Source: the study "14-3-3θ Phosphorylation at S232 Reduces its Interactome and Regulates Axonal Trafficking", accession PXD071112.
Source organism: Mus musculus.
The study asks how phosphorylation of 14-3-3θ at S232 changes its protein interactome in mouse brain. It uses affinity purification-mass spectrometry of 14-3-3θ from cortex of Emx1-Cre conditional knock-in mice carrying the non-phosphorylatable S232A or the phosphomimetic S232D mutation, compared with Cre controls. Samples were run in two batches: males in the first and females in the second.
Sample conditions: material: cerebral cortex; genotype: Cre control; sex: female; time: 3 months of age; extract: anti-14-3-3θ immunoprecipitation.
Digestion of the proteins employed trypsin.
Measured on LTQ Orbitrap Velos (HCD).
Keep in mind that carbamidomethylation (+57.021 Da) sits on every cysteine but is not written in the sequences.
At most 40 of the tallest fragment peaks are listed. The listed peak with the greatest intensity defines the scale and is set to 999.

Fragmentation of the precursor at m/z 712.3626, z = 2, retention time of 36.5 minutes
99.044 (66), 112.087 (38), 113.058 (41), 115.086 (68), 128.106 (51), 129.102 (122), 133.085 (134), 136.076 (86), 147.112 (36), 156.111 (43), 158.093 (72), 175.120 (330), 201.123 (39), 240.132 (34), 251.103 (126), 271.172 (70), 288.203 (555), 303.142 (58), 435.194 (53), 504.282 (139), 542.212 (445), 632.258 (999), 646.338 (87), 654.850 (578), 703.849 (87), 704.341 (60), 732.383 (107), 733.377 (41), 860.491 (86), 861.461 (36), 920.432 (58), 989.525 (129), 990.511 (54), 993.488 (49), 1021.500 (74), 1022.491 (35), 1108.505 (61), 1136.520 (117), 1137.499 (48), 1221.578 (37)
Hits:
  DYREKVESELR (very high)
Modified residues: none
Formula: C60H98N18O22
Calculated monoisotopic mass: 1422.7103 Da
Precursor mass error: +0.2 ppm
Matched intensity: 51%
Cleavages seen: 7 of 10
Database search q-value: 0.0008
Protein: 14-3-3 protein theta (Ywhaq, P68254)
Location: 81-91
Taxon: Mus musculus
Fragment matches:
imm(R-NH3) 112.09
imm(Y) 136.08
y1-NH3 158.09
y1 175.12
a2 251.10
y2-NH3 271.17
y2 288.20
b3 435.19
y4 504.28
y10-NH3++ 646.34
y10++ 654.85
parent-NH3++ 703.85
y6 732.38
y7 860.49
b7 920.43
y8 989.53
b9 1136.52